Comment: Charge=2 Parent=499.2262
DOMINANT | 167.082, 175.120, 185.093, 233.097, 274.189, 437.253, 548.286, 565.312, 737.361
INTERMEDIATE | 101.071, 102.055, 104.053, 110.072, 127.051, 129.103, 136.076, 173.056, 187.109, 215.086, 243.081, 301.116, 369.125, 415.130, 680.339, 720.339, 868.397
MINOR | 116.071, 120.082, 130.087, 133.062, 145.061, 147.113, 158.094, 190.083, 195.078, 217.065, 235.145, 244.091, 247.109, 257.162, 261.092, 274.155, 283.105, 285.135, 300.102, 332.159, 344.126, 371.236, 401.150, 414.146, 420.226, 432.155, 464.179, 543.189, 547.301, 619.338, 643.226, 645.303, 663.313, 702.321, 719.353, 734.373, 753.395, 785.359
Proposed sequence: EMGDQYVR
Certainty: very strong, 99%
Mods: none
Molecular formula: C41H64N12O15S
Calculated mass: 996.4335 Da
Error: +4.4 ppm
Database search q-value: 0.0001
Precursor neutral mass: 996.438 Da
Fragment annotation: 101.071 (imm Q), 102.055 (a1), 104.053 (imm M), 136.076 (imm Y), 145.061 (internal-GD-CO), 158.094 (y1-NH3), 173.056 (internal-GD), 175.120 (y1), 233.097 (a2), 243.081 (b2-H2O), 257.162 (y2-NH3), 261.092 (b2), 274.189 (y2), 300.102 (b3-H2O), 301.116 (internal-GDQ), 332.159 (y5-NH3²⁺), 415.130 (b4-H2O), 420.226 (y3-NH3), 432.155 (internal-MGDQ), 437.253 (y3), 464.179 (internal-GDQY), 543.189 (b5-H2O), 547.301 (y4-H2O), 548.286 (y4-NH3), 565.312 (y4), 663.313 (y5-NH3), 680.339 (y5), 719.353 (y6-H2O), 720.339 (y6-NH3), 737.361 (y6), 868.397 (y7)

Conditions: The sample is from Saccharomyces cerevisiae. Sample conditions: material: mitochondria; genotype: fmp40 deletion; method: Orbitrap Exploris 480, DDA positive mode. The digest was prepared with trypsin. Fragment ions were generated by HCD.